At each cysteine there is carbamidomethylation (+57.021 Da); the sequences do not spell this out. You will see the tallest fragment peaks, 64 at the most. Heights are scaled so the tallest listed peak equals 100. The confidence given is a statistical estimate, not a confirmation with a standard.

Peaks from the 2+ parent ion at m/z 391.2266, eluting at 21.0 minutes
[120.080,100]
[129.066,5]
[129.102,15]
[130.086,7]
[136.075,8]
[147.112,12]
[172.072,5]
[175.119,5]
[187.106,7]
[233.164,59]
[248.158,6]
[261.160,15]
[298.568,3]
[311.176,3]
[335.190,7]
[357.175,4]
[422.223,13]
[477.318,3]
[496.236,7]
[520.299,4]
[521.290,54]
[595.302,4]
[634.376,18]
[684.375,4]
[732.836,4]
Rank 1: FLVSSTK [99%]
Modified residues: none; Chemical formula: C36H60N8O11; Intensity explained: 84%; Cleavages seen: 6 of 6; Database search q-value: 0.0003; Protein match: Protein FAM91A1 (CELE_F33H2.2, O62219); Residues: 582-588
Peak identities: [(120.080, "imm(F)"), (129.102, "y1-H2O+"), (130.086, "y1-NH3+"), (147.112, "y1+"), (187.106, "VS internal"), (233.164, "a2+"), (248.158, "y2+"), (261.160, "b2+"), (335.190, "y3+"), (422.223, "y4+"), (521.290, "y5+"), (634.376, "y6+")]

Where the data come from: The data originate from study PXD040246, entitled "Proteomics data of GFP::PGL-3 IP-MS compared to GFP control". The sample is from Caenorhabditis elegans. Recorded for this sample: material: embryos; treatment: heat stress (26 °C); extract: GFP-Trap immunoprecipitation. Proteolysis: trypsin. Which instrument and fragmentation? Orbitrap Exploris 480 and HCD.